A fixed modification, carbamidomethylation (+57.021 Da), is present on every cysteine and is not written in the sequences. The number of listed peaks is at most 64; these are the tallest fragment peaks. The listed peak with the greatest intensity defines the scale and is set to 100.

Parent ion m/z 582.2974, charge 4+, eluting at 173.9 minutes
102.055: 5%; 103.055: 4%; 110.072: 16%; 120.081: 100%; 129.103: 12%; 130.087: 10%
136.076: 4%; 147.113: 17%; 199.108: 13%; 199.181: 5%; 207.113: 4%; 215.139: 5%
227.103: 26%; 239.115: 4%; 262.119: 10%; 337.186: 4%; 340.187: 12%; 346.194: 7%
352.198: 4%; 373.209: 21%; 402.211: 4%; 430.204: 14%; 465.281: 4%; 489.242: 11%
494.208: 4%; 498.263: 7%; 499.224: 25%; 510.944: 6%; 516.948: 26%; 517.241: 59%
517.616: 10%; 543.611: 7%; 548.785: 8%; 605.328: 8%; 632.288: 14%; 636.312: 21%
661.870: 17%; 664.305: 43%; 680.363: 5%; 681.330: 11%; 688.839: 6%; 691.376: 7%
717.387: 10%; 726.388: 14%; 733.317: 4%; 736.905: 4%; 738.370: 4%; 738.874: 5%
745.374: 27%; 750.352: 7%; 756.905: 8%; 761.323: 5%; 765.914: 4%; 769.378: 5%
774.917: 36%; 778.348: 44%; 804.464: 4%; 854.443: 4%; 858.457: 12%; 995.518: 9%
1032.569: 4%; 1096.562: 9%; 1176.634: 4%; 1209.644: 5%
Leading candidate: RDSASFNPELLTHILDGSPEK
P(correct): 99%
Mods: none | Molecular formula: C101H160N28O35 | Monoisotopic mass: 2325.1601 Da | Precursor error: +0.2 ppm | Source protein: Peroxisomal acyl-coenzyme A oxidase 1 (ACOX1, Q15067) | Species: Homo sapiens | Neutral mass: 2325.160 Da | Stretches of unproven order: R1-A4, D16-S18, P19-E20
Peak annotations: y(1) 147.113, y(3) 373.209, y(6) 632.288, y(7) 745.374, y(8) 858.457, y(9) 995.518, y(9)²⁺ 498.263, y(10) 1096.562, y(10)²⁺ 548.785, y(11) 1209.644, y(11)²⁺ 605.328, y(12)²⁺ 661.870, y(13)²⁺ 726.388, y(14)²⁺ 774.917, y(14)³⁺ 516.948, b(4) 430.204, b(5) 517.241, b(6) 664.305, b(7) 778.348, y(1)-H2O 129.103, y(1)-NH3 130.087, y(13)-H2O²⁺ 717.387, y(14)-H2O²⁺ 765.914, b(5)-H2O 499.224, b(7)-NH3 761.323, b(9)-NH3²⁺ 494.208, a(4) 402.211, a(5) 489.242, a(6) 636.312, a(7) 750.352, int(PE-CO) 199.108, int(LT) 215.139, int(PE) 227.103, int(TH) 239.115, int(FN) 262.119, int(PEL) 340.187, int(LTH) 352.198, int(LLTH) 465.281, int(PELLTH) 691.376, E immonium 102.055, H immonium 110.072, F immonium 120.081

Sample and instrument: Organism(s): Homo sapiens. Recorded for this sample: method: Q Exactive, LC-MS/MS. Method used for fragmentation: HCD.